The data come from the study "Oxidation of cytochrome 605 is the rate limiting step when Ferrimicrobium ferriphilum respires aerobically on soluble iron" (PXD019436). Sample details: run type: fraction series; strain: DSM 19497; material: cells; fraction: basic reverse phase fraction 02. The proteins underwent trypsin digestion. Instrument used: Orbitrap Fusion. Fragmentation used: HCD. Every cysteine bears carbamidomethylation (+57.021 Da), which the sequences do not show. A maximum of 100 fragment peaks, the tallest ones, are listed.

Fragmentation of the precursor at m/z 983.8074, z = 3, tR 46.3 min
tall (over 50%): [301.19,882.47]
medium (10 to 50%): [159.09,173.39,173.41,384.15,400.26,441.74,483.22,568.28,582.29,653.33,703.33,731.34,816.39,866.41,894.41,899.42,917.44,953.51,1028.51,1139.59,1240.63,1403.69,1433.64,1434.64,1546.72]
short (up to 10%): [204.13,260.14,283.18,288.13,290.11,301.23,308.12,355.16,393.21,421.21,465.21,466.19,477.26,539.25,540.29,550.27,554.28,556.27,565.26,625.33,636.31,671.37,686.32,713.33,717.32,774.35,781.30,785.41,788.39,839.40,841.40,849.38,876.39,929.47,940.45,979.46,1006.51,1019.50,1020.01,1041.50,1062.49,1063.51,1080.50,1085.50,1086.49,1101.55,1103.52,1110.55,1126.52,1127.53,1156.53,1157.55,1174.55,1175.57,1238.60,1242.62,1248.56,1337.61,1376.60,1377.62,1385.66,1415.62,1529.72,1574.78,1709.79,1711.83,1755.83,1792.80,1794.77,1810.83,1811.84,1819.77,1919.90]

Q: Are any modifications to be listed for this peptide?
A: Nope.

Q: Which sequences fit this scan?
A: YSGIFYYPAGEQGIYTWAPNGDVVPGK
Reliability: near certain, 99%
Other contenders: nothing close

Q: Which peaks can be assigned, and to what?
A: 159.09 imm. W; 204.13 y2; 260.14 int(TW-CO); 283.18 y3-H2O; 288.13 int(TW); 290.11 b3-H2O; 301.19 y3; 308.12 b3; 355.16 int(PAGE); 384.15 int(PNGD); 393.21 y8²⁺; 400.26 y4; 421.21 b4; 441.74 y9²⁺; 477.26 y10²⁺; 483.22 int(PAGEQ); 550.27 b5-H2O; 568.28 b5; 582.29 int(PNGDVV); 671.37 y7; 713.33 b6-H2O; 731.34 b6; 785.41 y8; 866.41 a7; 876.39 b7-H2O; 882.47 y9; 894.41 b7; 953.51 y10; 1019.50 y20-H2O²⁺; 1020.01 y20-NH3²⁺; 1028.51 y20²⁺; 1062.49 b9; 1139.59 y11; 1240.63 y12; 1248.56 b11; 1376.60 b12; 1377.62 b12+i; 1403.69 y13; 1415.62 b13-H2O; 1433.64 b13; 1434.64 b13+i; 1546.72 b14; 1709.79 b15; 1792.80 b16-H2O; 1810.83 b16; 1811.84 b16+i